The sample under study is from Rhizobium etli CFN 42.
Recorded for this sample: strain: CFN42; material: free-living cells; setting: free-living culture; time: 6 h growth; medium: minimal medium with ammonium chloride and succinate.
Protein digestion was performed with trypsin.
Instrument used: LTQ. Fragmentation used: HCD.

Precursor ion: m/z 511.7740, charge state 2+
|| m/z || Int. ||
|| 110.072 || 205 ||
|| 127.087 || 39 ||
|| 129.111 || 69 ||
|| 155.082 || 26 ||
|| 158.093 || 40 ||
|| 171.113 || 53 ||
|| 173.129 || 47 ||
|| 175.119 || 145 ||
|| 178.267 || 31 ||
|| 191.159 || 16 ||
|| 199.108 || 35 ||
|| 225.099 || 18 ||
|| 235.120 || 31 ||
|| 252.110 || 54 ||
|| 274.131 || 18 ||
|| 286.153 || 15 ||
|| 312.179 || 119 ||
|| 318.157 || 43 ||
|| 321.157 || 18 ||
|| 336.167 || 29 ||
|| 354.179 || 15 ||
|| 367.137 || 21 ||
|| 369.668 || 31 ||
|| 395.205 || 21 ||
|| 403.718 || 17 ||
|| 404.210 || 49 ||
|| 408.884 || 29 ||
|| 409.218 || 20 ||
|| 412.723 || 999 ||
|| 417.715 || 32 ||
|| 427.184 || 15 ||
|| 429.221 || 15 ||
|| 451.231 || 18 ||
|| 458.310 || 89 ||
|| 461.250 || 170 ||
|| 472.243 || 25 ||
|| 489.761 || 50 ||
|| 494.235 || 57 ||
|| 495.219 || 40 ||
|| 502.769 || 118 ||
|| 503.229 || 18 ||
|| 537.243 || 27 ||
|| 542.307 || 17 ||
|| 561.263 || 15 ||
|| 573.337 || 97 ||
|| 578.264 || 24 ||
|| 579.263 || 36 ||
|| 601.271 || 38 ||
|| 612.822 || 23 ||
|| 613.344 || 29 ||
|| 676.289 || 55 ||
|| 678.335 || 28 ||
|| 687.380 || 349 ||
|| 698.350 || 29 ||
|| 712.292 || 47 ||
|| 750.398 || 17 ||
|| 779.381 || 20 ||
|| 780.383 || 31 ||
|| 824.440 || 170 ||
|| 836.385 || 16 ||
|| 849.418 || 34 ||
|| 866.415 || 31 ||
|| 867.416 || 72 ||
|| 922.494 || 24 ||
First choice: TPHNDAVIR (confidence 0.99)
Elemental formula: C43H71N15O14; Calculated monoisotopic mass: 1021.5305 Da; Mass error: +2.9 ppm; Intensity explained: 66%; Neutral mass: 1021.533 Da; Order not fixed by the main ion series: A6-I8
Marked peaks: 175.12 (y1); 458.31 (y4); 573.34 (y5); 687.38 (y6); 824.44 (y7); 412.72 (y7^2+); 461.25 (y8^2+); 199.11 (b2); 336.17 (b3); 158.09 (y1-17); 403.72 (y7-18^2+); 404.21 (y7-17^2+); 318.16 (b3-18); 171.11 (a2); 502.77 (prec-18^2+); 235.12 (int. PH); 252.11 (int. HN); 367.14 (int. HND); 110.07 (immonium H)